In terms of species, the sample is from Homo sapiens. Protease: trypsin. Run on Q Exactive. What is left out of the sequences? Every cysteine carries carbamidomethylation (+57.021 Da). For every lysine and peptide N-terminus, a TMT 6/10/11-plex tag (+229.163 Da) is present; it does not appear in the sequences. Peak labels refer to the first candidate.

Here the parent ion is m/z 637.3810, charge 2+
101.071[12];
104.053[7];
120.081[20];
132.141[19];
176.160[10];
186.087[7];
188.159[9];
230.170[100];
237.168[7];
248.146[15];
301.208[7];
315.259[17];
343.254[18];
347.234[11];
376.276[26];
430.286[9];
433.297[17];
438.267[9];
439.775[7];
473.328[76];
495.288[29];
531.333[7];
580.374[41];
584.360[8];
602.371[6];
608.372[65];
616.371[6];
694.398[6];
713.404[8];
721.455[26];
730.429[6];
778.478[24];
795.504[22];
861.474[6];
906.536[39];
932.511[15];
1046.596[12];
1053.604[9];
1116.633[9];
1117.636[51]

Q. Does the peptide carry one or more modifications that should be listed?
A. Negative.

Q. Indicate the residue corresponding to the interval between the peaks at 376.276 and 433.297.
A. The gap is 57.021, which matches glycine (G), residue mass 57.021.

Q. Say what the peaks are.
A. y1 = 376.276, y2 = 433.297, b1 = 343.254, b2 = 430.286, b3 = 531.333, b4 = 694.398, a1 = 315.259, immonium F = 120.081, intact tag = 230.170

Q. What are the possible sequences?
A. LSTYFGK [confident]

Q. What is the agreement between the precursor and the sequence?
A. Error in ppm: -0.7 (calculated m/z 637.3815).

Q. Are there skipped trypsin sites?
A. Missed sites: 0.

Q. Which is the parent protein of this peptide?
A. Cilia- and flagella-associated protein 161 (CFAP161, Q6P656), residues 236 to 242; number of other genes with the same peptide: 1.